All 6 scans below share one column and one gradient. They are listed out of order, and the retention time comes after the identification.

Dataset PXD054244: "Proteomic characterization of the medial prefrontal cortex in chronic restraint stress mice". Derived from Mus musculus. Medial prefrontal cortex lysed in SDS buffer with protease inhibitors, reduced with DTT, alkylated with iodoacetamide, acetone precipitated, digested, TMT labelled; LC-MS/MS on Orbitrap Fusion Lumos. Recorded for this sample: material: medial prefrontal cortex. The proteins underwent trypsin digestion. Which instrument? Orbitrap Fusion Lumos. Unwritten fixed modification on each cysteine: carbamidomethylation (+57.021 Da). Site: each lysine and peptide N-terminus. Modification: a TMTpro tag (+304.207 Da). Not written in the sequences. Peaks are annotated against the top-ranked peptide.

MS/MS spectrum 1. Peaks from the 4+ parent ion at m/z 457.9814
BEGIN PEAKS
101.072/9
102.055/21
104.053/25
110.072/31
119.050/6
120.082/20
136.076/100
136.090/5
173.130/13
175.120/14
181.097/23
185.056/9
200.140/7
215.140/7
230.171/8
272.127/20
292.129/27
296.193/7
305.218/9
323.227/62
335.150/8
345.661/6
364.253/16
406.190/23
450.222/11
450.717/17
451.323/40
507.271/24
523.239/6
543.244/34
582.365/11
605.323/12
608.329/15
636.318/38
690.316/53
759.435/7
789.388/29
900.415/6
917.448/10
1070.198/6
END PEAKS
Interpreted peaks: imm Q at 101.072, imm E at 102.055, imm H at 110.072, imm F at 120.082, imm Y at 136.076, y1 at 175.120, y4^2 at 272.127, int(YQ) at 292.129, whole tag at 305.218, y2 at 335.150, y5^2 at 345.661, y3 at 406.190, y7-NH3^2 at 450.717, b2 at 507.271, y4 at 543.244, a3 at 608.329, b3 at 636.318, y5 at 690.316, y6 at 789.388, y7-NH3 at 900.415, y7 at 917.448
Proposed peptide: DSELYQVFHACR (very high, 99%)
tR = 33.6 min

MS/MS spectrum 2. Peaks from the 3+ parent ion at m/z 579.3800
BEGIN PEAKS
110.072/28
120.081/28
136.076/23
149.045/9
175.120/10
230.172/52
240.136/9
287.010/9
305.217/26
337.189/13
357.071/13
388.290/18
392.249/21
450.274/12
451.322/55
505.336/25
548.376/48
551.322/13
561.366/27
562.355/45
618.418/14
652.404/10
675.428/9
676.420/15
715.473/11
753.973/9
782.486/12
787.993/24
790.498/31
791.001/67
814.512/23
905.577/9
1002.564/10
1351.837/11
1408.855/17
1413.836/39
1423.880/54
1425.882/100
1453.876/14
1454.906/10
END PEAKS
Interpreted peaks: imm F at 120.081, whole tag at 305.217, b1 at 392.249, y1 at 451.322, b2 at 505.336, y2 at 548.376, b3 at 618.418, b5-NH3 at 814.512, y5 at 905.577
Proposed peptide: SLLGRPFLPK (high, 90%)
tR = 41.8 min

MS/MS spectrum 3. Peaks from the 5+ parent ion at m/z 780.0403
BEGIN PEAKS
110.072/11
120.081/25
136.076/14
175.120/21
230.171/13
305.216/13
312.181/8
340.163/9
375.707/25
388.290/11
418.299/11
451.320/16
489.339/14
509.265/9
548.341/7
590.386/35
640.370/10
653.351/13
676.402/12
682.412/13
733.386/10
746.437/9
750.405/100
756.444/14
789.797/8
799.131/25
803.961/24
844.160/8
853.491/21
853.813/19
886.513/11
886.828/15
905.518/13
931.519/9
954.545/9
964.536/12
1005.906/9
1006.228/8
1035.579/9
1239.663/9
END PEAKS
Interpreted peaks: imm H at 110.072, imm F at 120.081, imm Y at 136.076, y1 at 175.120, whole tag at 305.216, y2 at 312.181, int(PNQ) at 340.163, y6^2 at 375.707, b1 at 418.299, b2 at 489.339, int(DK) at 548.341, b3 at 590.386, y5 at 653.351, int(DKQ) at 676.402, b7^2 at 682.412, y6-NH3 at 733.386, b8^2 at 746.437, y6 at 750.405, b12^3 at 756.444, b13^3 at 799.131, b9^2 at 803.961, b14^3 at 853.491, b15^3 at 886.513, b16^3 at 905.518, b6 at 931.519, b17^3 at 954.545, y8 at 964.536, y9 at 1035.579, y11 at 1239.663
Proposed peptide: LATPEDKQDIDKQYVGFATLPNQVHR (very high, 99%)
tR = 40.0 min

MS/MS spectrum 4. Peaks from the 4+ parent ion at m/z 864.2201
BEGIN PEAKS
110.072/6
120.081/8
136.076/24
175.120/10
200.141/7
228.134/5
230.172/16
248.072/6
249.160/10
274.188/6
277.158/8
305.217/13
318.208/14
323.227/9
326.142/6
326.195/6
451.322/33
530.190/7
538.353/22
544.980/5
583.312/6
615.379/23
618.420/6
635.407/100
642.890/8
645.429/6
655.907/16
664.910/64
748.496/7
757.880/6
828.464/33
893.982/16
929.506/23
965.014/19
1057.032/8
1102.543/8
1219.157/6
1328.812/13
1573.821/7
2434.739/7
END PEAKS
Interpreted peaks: imm Y at 136.076, int(LN-CO) at 200.141, int(LN) at 228.134, int(IY-CO) at 249.160, int(IY) at 277.158, whole tag at 305.217, y3^2 at 318.208, y1 at 451.322, int(PDDMA) at 530.190, y2 at 538.353, b2 at 583.312, b5^2 at 615.379, y3 at 635.407, b6-H2O^2 at 655.907, b6^2 at 664.910, y4 at 748.496, b9^2 at 828.464, b10^2 at 893.982, b11^2 at 929.506, b12^2 at 965.014, b6 at 1328.812
Proposed peptide: YDKLTVPDDMAANCIYLNIPSK (very high, 99%)
tR = 49.3 min

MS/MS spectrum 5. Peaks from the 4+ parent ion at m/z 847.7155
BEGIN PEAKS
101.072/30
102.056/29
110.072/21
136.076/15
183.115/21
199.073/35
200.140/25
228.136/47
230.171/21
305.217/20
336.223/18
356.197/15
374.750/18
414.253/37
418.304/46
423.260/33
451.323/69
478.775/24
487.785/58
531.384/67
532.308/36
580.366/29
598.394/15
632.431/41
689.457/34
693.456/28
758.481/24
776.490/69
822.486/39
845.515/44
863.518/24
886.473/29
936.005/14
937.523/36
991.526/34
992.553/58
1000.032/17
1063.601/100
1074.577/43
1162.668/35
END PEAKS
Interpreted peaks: imm Q at 101.072, imm E at 102.056, imm H at 110.072, int(VQ-CO) at 200.140, int(VQ) at 228.136, whole tag at 305.217, int(QVQ) at 356.197, b1 at 418.304, y1 at 451.323, b2 at 531.384, y2 at 580.366, b3 at 632.431, b4 at 689.457, y3 at 693.456, b5-H2O at 758.481, b5 at 776.490, y4 at 822.486, b6-H2O at 845.515, b6 at 863.518, y12^2 at 886.473, y13^2 at 936.005, y5 at 937.523, y14-NH3^2 at 991.526, b7 at 992.553, y14^2 at 1000.032, b8 at 1063.601, y6 at 1074.577, b9 at 1162.668
Proposed peptide: LLTGSSEAVQVQVDNLQNLHDELEK (very high, 99%)
tR = 53.8 min

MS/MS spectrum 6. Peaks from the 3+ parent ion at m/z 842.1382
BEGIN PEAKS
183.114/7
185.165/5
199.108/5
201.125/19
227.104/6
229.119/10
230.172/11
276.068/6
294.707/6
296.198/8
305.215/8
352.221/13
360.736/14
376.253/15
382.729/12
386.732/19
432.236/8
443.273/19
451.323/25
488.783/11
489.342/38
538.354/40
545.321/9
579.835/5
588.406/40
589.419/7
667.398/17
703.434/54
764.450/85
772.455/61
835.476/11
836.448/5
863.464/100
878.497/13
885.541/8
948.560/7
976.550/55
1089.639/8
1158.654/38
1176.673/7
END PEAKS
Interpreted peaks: int(IS-H2O) at 183.114, int(PE-CO) at 199.108, int(IS) at 201.125, int(PE) at 227.104, int(VE) at 229.119, int(DC) at 276.068, whole tag at 305.215, b1 at 376.253, y4^2 at 382.729, y1 at 451.323, b2 at 489.342, y2 at 538.354, b3 at 588.406, y3 at 667.398, b4 at 703.434, y4 at 764.450, a5 at 835.476, b5 at 863.464, y5 at 878.497, a6 at 948.560, b6 at 976.550, b7 at 1089.639, b8-H2O at 1158.654, b8 at 1176.673
Proposed peptide: AIVDCIISIVEENPESK (very high, 99%)
tR = 60.3 min